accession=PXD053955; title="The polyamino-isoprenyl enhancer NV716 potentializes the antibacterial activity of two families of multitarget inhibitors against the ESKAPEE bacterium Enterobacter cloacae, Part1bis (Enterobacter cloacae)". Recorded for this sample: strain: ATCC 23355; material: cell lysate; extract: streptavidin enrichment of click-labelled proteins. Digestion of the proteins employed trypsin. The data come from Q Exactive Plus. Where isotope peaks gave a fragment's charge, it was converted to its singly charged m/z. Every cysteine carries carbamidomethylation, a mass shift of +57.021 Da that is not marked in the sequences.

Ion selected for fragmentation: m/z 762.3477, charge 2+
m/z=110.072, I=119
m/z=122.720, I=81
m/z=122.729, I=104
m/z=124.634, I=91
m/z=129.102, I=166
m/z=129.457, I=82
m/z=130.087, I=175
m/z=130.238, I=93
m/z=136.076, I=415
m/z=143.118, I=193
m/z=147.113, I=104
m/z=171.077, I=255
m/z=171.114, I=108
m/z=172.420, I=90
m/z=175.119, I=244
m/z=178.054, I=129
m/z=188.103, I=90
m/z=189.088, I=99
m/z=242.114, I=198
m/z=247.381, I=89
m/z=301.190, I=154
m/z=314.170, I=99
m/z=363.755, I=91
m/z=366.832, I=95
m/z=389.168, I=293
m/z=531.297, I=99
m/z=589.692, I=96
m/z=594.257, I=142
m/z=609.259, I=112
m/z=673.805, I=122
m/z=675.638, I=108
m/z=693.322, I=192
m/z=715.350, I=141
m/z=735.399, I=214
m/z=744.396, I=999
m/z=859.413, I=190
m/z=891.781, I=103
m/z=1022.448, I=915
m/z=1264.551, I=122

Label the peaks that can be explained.
m/z 129.102: y1-H2O
m/z 130.087: y1-NH3
m/z 147.113: y1
m/z 171.077: b2-H2O
m/z 189.088: b2
m/z 242.114: b3-H2O
m/z 314.170: int. AEI
m/z 389.168: b4
m/z 594.257: y5
m/z 693.322: y6
m/z 1022.448: y9

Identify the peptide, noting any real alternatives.
TSAEIAEEVGCTEK (99%)